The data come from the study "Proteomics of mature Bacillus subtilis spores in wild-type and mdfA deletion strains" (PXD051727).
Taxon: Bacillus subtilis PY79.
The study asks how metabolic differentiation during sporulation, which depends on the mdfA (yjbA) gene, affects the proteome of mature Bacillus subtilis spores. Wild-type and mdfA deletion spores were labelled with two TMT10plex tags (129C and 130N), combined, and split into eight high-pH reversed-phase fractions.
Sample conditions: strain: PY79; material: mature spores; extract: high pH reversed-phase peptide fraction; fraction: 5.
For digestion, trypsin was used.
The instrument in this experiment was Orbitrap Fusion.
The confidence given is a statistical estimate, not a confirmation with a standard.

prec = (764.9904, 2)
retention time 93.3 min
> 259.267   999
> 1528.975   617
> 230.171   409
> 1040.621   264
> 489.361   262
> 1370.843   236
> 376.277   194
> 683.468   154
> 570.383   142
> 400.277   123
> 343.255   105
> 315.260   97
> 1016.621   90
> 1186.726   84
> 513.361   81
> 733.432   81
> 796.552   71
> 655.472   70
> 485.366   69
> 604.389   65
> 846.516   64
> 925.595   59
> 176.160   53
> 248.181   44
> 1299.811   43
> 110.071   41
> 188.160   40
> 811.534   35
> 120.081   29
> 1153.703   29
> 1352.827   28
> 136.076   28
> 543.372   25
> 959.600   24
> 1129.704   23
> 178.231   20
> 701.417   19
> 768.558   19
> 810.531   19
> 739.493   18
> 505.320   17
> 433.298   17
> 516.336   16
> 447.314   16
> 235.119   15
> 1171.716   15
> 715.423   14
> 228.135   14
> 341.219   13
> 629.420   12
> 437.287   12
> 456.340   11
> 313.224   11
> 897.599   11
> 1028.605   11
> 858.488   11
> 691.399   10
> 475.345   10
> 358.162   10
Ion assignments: p 1528.975, intact tag 230.171, b8 1040.621, y2 489.361, y1 376.277, b5 683.468, b4 570.383, b2 400.277, b1 343.255, a1 315.260, y7 1016.621, y9 1186.726, b3 513.361, y4 733.432, b6 796.552, a5 655.472, a3 485.366, y3 604.389, y5 846.516, b7 925.595, b9 1153.703, y6 959.600, y8 1129.704, a6 768.558, y4-H2O 715.423, internal GLG 228.135, internal GLGL 341.219, a7 897.599, internal IED 358.162
Plausible peptides:
1. (+229.16)-LGLGLIEDIK(+229.16) (prob. 99%)
Elemental formula: C65[13C]8H127N13[15N]2O19
Monoisotopic mass: 1527.9642 Da
Intensity explained: 64%
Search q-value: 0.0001
Organism: Bacillus subtilis
Observed mass: 1527.966 Da
Residues the ladder does not order: none
Looks chimeric with: (+229.16)-LLSPVAPHLAEELWEK(+229.16), charge 3, m/z 764.11; its peaks: b2 456.340, y2 505.320, b3 543.372, y3 691.399, b5 739.493, b6 810.531